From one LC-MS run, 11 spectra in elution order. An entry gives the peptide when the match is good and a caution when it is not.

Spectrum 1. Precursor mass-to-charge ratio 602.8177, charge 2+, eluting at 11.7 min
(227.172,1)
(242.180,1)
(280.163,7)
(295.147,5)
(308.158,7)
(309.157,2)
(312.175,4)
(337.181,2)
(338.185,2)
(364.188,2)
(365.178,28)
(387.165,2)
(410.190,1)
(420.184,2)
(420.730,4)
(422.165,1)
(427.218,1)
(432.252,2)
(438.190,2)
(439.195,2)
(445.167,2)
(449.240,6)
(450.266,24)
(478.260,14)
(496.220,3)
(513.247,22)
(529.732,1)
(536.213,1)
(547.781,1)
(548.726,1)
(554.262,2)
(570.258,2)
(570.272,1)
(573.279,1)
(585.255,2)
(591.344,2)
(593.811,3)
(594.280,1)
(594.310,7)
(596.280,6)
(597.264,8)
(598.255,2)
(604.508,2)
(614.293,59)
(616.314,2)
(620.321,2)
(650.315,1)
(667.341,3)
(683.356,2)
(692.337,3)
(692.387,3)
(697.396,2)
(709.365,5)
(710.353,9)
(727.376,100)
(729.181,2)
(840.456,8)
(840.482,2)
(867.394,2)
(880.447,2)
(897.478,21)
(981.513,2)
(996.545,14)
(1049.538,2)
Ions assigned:
ion	m/z
y2	312.18
y4	513.25
y5	614.29
y6	727.38
y6^2	364.19
y7	840.46
y7^2	420.73
y8	897.48
y8^2	449.24
y9	996.55
b3	308.16
b4	365.18
b5	478.26
b6	591.34
b7	692.39
y2-NH3	295.15
y4-NH3	496.22
y5-H2O	596.28
y5-NH3	597.26
y6-H2O	709.37
y6-NH3	710.35
y8-NH3	880.45
a3	280.16
a4	337.18
a5	450.27
p-H2O^2	593.81
p-NH3^2	594.31
internal IL	227.17
Suggested sequence: [Glu->pyro-Glu]-EPVGILTSNHR
Probability: 0.75
Competing matches: none

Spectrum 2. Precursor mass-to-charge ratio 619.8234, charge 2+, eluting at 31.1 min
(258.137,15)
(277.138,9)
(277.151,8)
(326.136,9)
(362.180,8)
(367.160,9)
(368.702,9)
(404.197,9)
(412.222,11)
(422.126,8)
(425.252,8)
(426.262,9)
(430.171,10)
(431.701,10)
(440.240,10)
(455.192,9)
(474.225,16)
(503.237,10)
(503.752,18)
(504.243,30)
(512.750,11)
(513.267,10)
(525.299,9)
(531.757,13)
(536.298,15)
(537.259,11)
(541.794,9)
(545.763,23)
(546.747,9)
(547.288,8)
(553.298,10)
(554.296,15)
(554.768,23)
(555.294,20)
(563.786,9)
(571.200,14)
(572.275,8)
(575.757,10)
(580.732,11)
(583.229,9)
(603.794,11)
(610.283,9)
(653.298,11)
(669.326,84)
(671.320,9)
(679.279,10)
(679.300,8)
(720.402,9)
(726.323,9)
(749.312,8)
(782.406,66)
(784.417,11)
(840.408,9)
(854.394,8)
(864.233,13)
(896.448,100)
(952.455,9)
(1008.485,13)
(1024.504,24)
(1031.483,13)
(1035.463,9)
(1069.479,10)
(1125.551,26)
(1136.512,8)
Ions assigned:
ion	m/z
y3	425.25
y4	554.30
y5	669.33
y6	782.41
y7	896.45
y8	1024.50
y9	1125.55
y8-H2O^2	503.75
y8-NH3^2	504.24
y9-NH3^2	554.77
Suggested sequence: ITQNIDELHR
Probability: 0.99
Competing matches: none
Chemical formula: C52H87N17O18
Monoisotopic mass: 1237.6415 Da
Matched intensity: 41%
Backbone bonds with an ion: 7 of 9
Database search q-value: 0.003

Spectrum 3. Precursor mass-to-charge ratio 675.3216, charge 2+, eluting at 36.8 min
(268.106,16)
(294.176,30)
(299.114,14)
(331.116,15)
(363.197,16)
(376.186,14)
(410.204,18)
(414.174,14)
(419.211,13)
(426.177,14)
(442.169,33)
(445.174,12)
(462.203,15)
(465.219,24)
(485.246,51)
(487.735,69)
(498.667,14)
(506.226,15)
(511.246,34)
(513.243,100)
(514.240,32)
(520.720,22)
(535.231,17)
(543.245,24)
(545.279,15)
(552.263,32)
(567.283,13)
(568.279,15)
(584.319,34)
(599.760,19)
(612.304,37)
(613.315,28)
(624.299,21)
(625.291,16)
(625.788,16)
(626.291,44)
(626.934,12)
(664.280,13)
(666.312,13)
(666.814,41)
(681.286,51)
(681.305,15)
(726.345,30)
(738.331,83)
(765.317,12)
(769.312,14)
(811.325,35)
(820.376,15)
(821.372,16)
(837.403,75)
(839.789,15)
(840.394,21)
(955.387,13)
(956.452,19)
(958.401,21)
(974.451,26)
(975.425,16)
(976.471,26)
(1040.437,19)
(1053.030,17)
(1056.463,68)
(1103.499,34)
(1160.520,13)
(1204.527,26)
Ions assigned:
ion	m/z
y2	294.18
y5	624.30
y6	738.33
y7	837.40
y7^2	419.21
y8	974.45
y8^2	487.74
y9	1103.50
y9^2	552.26
y10^2	625.79
b3	376.19
b4	513.24
b5	612.30
b6	726.35
b7	840.39
b9	1056.46
y7-NH3	820.38
y7-H2O^2	410.20
y8-H2O	956.45
y9-H2O^2	543.25
a4	485.25
p-H2O^2	666.31
p-NH3^2	666.81
internal FEH	414.17
internal HVNN	465.22
y7-NH3 iso1	821.37
Suggested sequence: VFEHVNNTDFK
Probability: 0.99
Competing matches: none
Chemical formula: C61H88N16O19
Monoisotopic mass: 1348.6412 Da
Matched intensity: 54%
Backbone bonds with an ion: 8 of 10
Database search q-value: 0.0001

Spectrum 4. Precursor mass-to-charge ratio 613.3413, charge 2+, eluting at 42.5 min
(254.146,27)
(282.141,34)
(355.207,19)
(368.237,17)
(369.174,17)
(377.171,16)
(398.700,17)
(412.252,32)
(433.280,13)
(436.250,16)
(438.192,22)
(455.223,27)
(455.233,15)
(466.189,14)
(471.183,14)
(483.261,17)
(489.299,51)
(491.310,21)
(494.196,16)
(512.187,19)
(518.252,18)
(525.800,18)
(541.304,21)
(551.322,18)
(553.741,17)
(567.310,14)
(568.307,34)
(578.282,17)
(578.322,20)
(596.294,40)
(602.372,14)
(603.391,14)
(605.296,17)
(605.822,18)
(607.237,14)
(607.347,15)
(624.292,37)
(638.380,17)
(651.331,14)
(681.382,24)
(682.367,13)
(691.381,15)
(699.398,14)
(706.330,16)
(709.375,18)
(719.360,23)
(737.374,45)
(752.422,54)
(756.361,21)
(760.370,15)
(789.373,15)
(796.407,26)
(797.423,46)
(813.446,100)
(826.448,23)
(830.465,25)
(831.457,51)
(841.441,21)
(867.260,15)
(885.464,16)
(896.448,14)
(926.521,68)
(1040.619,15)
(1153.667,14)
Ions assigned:
ion	m/z
y5	489.30
y7	699.40
y8	813.45
y9	926.52
b6	624.29
b7	737.37
y7-H2O	681.38
y7-NH3	682.37
y8-NH3	796.41
b3-H2O	282.14
b7-H2O	719.36
a6	596.29
internal N[Ammonia-loss]LGT	369.17
Suggested sequence: ADLINN[Ammonia-loss]LGTIAK
Probability: 0.40
Competing matches: none

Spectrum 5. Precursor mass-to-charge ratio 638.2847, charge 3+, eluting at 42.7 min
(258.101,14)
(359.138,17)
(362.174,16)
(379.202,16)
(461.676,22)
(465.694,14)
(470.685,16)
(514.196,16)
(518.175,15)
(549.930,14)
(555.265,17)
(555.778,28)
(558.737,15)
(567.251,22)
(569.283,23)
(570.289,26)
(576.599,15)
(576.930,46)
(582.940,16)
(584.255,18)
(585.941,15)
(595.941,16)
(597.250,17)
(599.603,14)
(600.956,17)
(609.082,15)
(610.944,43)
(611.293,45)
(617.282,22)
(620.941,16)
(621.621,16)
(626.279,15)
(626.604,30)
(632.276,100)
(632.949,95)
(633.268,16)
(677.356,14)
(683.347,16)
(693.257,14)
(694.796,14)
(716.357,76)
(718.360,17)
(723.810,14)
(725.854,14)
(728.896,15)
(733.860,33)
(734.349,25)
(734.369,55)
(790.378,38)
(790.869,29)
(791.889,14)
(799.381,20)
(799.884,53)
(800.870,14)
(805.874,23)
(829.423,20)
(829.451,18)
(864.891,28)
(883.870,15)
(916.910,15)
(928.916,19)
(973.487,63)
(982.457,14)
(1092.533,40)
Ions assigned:
ion	m/z
y5	569.28
y6	716.36
y7	829.45
y9	973.49
y10^2	555.78
y13^2	733.86
y14^2	799.38
b8^2	470.69
b16^2	883.87
y10-H2O	1092.53
y11-NH3^2	611.29
y14-H2O^2	790.38
y14-NH3^2	790.87
b8-H2O^2	461.68
p-H2O^3	632.28
Suggested sequence: GE[Dehydrated]M[Oxidation]MDLQHGSLFFSTSK
Probability: 0.60
Competing matches: GEM[Oxidation]MD[Dehydrated]LQHGSLFFSTSK (0.15); GE[Dehydrated]MM[Oxidation]DLQHGSLFFSTSK (0.10)
The fragments leave the site open.

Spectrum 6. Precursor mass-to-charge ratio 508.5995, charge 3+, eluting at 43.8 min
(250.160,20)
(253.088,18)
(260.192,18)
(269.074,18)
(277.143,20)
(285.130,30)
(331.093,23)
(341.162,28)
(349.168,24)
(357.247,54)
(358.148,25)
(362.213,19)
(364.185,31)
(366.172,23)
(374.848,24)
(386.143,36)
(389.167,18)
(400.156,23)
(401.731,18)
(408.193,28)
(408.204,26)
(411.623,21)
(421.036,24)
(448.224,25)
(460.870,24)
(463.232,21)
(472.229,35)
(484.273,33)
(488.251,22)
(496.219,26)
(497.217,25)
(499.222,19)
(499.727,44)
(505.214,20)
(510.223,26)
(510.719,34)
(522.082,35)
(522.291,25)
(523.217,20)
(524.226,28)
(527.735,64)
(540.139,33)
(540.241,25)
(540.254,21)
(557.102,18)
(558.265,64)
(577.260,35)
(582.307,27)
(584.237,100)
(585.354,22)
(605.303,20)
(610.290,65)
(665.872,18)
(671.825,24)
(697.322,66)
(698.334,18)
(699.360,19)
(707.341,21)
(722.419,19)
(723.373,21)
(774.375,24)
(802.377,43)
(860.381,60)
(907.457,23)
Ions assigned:
ion	m/z
y2	260.19
y3	357.25
y5	585.35
y6	722.42
b3	358.15
b5	558.27
b7	802.38
b9^2	527.74
b5-H2O	540.25
Suggested sequence: GHYISPFHDIPLK
Probability: 0.99
Competing matches: none
Chemical formula: C73H106N18O18
Monoisotopic mass: 1522.7932 Da
Matched intensity: 18%
Backbone bonds with an ion: 7 of 12
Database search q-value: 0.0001

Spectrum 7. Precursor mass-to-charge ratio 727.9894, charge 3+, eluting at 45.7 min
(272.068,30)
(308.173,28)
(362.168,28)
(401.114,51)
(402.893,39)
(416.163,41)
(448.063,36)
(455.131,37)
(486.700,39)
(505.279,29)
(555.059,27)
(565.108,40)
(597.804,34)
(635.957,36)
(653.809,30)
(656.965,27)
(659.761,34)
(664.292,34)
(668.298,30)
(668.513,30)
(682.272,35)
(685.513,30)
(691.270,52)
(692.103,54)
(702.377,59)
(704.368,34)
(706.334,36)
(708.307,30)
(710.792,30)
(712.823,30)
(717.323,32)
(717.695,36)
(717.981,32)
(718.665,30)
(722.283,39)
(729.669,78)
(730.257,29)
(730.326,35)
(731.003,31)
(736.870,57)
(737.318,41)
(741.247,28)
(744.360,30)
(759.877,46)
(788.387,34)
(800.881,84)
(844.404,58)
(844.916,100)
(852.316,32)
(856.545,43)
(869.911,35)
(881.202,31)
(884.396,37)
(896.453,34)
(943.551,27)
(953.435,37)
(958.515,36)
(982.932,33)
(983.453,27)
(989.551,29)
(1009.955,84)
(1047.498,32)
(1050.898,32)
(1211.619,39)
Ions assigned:
ion	m/z
y6	702.38
y9^2	505.28
y11	1211.62
y14^2	800.88
y15^2	844.40
y19^2	1009.96
b13^2	691.27
y11-NH3^2	597.80
b13-H2O^2	682.27
Suggested sequence: YGGGC[Carbamidomethyl]SEM[Oxidation]LMAHAVTQLANR
Probability: 0.65
Competing matches: none

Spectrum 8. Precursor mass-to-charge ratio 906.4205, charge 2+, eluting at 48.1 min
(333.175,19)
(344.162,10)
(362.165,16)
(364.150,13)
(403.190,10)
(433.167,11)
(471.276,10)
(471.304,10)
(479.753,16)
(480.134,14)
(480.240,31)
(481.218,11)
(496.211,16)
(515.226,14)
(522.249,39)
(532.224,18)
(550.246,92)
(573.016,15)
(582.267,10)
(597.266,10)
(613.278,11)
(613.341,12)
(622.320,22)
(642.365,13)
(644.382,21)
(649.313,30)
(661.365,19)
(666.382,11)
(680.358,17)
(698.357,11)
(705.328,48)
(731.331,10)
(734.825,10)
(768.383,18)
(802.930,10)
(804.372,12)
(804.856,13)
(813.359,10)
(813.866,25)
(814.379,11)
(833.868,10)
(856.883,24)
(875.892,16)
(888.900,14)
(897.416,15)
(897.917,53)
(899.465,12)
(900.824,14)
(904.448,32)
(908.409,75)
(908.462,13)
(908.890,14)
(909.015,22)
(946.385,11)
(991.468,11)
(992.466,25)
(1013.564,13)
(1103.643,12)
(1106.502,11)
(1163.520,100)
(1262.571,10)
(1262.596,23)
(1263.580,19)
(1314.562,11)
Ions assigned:
ion	m/z
y3	333.18
y4	480.24
y6	680.36
y8	904.45
y9	991.47
y10	1106.50
y11	1163.52
y11^2	582.27
y12	1262.60
y13^2	705.33
y15^2	813.36
y16^2	856.88
b5	550.25
b6	649.31
b9	908.41
y15-H2O^2	804.37
y15-NH3^2	804.86
b13-H2O	1314.56
b14-H2O^2	731.33
a5	522.25
p-H2O^2	897.42
p-NH3^2	897.92
internal TDF	364.15
Suggested sequence: VSTDFVGDSHSSIFDAK
Probability: 0.99
Competing matches: none
Chemical formula: C79H118N20O29
Monoisotopic mass: 1810.8374 Da
Matched intensity: 54%
Backbone bonds with an ion: 11 of 16
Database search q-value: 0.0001

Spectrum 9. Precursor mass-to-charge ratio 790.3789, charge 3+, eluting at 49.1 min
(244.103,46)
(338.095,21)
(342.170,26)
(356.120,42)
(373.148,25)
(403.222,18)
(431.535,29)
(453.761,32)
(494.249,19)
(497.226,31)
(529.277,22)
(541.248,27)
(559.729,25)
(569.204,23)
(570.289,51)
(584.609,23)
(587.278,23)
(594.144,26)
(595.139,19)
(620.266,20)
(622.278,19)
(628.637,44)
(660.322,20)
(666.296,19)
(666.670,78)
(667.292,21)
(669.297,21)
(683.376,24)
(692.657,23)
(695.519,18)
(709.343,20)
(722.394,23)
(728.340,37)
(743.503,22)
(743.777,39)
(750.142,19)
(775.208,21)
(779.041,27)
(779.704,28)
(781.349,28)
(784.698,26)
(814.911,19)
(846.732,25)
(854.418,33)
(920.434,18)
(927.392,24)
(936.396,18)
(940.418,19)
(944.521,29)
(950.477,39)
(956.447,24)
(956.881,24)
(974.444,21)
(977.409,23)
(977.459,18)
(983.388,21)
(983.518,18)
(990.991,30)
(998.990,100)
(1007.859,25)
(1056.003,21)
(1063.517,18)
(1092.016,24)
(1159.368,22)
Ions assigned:
ion	m/z
y5	570.29
y6	683.38
y17^2	950.48
y18^2	998.99
y19^2	1063.52
y19^3	709.34
y20^2	1092.02
b2	244.10
b3	373.15
b9	927.39
y8-H2O^2	453.76
b11-NH3^2	559.73
p-NH3^3	784.70
Suggested sequence: WGEPGTNGQHAFYQLIHQGTK
Probability: 0.90
Competing matches: none
Chemical formula: C107H153N31O31
Monoisotopic mass: 2368.1349 Da
Matched intensity: 26%
Backbone bonds with an ion: 7 of 20
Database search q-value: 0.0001

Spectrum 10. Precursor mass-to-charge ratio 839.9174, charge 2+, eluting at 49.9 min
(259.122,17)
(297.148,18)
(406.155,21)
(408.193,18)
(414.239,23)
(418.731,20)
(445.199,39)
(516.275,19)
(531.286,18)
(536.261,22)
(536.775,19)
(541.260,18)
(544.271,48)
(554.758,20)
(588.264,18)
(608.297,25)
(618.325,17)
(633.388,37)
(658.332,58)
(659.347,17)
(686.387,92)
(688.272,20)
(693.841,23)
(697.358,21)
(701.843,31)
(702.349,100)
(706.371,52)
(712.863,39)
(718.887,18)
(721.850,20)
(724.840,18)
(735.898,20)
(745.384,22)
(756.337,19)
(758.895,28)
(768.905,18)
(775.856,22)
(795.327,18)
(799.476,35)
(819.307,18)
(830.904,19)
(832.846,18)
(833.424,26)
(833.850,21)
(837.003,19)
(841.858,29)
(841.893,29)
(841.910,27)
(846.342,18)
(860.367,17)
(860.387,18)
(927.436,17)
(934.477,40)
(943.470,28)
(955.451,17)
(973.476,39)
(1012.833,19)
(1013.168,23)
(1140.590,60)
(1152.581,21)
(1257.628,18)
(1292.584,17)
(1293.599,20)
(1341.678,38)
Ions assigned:
ion	m/z
y6	706.37
y8	934.48
y11^2	658.33
y12^2	701.84
b5	608.30
b7	860.39
b8	973.48
b8-H2O	955.45
p-H2O^2	830.90
Suggested sequence: YISPFHDIPIYADK
Probability: 0.75
Competing matches: none

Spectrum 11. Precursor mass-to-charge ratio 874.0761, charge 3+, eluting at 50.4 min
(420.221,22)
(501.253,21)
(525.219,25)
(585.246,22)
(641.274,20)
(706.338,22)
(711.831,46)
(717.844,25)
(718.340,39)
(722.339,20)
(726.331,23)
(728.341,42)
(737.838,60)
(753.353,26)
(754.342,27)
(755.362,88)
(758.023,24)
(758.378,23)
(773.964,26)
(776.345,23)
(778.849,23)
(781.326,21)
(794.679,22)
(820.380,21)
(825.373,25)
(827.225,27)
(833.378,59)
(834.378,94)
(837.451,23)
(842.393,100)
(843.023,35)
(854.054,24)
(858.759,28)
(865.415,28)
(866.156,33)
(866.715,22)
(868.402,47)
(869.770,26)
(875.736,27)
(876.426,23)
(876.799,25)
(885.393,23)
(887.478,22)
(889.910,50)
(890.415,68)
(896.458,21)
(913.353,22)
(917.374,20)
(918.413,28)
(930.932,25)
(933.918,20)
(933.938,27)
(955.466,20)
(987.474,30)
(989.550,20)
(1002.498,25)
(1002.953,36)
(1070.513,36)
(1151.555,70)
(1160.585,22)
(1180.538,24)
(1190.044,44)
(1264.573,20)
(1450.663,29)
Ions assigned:
ion	m/z
y8	755.36
y9	842.39
y10	955.47
y22^2	1151.56
b12	1264.57
b13	1450.66
b14^2	776.35
b15^2	833.38
b16^2	889.91
y7-NH3	641.27
y9-NH3	825.37
b23-NH3^2	1180.54
p-NH3^3	868.40
b16^2 iso1	890.42
Suggested sequence: FNGGGHIN[Ammonia-loss]HSIFWTNLSPNGGGEPK
Probability: 0.25
Competing matches: FN[Ammonia-loss]GGGHINHSIFWTNLSPNGGGEPK (0.10)
The fragments leave the site open.

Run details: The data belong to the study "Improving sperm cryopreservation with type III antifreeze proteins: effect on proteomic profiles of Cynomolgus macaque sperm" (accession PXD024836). The sample: organism: Macaca fascicularis; material: sperm. Peptides were produced with trypsin as the protease. Spectra were acquired on timsTOF Pro.